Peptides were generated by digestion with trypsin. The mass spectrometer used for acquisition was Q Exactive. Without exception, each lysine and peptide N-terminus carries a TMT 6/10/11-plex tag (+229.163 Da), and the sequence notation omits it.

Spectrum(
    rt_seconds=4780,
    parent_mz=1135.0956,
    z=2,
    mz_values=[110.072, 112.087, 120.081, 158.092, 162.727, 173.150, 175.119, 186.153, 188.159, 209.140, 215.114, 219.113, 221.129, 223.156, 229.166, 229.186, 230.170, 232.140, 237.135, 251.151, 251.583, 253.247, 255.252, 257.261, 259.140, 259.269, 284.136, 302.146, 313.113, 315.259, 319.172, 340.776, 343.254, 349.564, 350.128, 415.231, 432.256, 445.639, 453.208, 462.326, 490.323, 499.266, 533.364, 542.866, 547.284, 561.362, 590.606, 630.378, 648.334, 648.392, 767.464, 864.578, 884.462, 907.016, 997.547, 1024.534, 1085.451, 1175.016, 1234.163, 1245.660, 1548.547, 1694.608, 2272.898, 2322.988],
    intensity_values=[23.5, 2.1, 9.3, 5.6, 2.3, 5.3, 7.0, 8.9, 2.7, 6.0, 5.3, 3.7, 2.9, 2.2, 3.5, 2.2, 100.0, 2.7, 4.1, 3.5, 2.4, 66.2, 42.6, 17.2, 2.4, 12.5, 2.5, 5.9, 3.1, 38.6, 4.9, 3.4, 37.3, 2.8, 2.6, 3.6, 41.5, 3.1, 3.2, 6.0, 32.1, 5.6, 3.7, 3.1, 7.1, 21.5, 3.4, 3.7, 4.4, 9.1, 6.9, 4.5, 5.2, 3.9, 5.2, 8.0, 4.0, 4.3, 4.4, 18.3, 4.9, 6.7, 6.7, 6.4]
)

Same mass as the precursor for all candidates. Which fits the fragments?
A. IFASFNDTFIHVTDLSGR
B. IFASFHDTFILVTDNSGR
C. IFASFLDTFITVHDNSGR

A
The number of matched b and y ions is 14 for A, 8 for B and 7 for C.

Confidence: 99%
Peak labels: 110.07 [imm. H], 112.09 [imm. R-NH3], 120.08 [imm. F], 158.09 [y1-NH3], 175.12 [y1], 209.14 [int HV-CO], 215.11 [y2-NH3], 219.11 [int FA], 223.16 [int IH-CO], 230.17 [tag ion], 232.14 [y2], 237.14 [int HV], 251.15 [int IH], 302.15 [y3-NH3], 315.26 [a1], 319.17 [y3], 343.25 [b1], 415.23 [y4-NH3], 432.26 [y4], 453.21 [int HVTD], 462.33 [a2], 490.32 [b2], 499.27 [int TFIH], 533.36 [a3], 547.28 [y5], 561.36 [b3], 630.38 [b4-H2O], 648.33 [y6], 648.39 [b4], 884.46 [y8], 997.55 [y9], 1024.53 [b7], 1245.66 [y11]